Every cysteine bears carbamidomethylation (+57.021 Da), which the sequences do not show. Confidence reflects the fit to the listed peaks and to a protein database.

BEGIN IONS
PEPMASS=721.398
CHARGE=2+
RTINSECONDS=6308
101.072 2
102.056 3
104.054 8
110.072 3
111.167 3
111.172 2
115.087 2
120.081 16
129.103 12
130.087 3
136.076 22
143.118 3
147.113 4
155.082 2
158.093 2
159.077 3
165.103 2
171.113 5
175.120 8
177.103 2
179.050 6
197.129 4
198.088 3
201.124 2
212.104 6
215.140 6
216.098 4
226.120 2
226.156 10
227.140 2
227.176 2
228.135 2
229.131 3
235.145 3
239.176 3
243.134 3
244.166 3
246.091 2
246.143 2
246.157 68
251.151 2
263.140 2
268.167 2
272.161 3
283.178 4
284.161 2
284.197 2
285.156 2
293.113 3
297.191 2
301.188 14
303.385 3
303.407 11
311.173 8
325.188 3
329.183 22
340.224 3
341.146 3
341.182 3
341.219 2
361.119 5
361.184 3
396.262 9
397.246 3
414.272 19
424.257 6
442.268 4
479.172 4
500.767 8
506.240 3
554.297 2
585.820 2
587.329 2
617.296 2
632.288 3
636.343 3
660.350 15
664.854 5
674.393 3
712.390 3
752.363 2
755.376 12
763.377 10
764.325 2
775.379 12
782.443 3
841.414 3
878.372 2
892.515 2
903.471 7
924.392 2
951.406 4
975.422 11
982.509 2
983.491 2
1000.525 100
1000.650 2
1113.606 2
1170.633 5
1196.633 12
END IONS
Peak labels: 143.12 a2; 158.09 y1-NH3; 159.08 internal-GT; 171.11 b2; 175.12 y1; 198.09 internal-GTG-H2O; 216.10 internal-GTG; 226.16 internal-PK; 229.13 y2-NH3; 244.17 a3; 246.16 y2; 268.17 internal-GLP; 272.16 b3; 301.19 a4; 311.17 b4-H2O; 329.18 b4; 341.18 internal-PKD; 361.18 y3; 396.26 internal-GLPK; 414.27 a5; 424.26 b5-H2O; 442.27 b5; 500.77 y8++; 585.82 y10++; 636.34 y11++; 660.35 y5; 664.85 y12++; 712.39 parent-H2O++; 755.38 internal-PKDWLD; 775.38 y6; 782.44 b8; 903.47 y7; 982.51 y8-H2O; 983.49 y8-NH3; 1000.53 y8; 1113.61 y9; 1170.63 y10; 1196.63 b11
Candidates:
1. IGTGLPKDWLDAR: 99%
Modified residues: none
Molecular formula: C65H104N18O19
Calculated monoisotopic mass: 1440.7725 Da
Share of listed intensity explained: 62%
Bonds covered: 11 of 12
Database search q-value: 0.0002
Protein match: Prohibitin (Phb2, A8DYI6)
Residues: 298-310

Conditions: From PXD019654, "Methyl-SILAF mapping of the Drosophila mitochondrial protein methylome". Source species: Drosophila melanogaster. Proteins were cut into peptides with trypsin. Fragmentation | HCD.